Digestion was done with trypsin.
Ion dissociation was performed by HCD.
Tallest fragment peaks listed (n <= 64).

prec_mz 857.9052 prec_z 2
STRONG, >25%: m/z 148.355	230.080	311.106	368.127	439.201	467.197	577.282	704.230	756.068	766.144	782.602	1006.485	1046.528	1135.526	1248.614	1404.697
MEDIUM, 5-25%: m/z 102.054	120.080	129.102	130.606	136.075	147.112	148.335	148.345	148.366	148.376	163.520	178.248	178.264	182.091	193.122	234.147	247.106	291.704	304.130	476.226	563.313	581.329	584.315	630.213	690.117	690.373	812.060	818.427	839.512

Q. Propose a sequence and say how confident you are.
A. YM(ox)GVIEGMQITEAEK
Estimated probability: 0.99
Competing matches: none in contention

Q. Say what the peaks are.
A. 147.112: y1; 476.226: y4; 577.282: y5; 690.373: y6; 818.427: y7; 1006.485: y9; 1135.526: y10; 1248.614: y11; 1404.697: y13; 311.106: b2; 368.127: b3; 467.197: b4; 129.102: y1-H2O; 247.106: b2-CH4SO; 304.130: b3-CH4SO; 439.201: a4; 102.054: E immonium; 136.075: Y immonium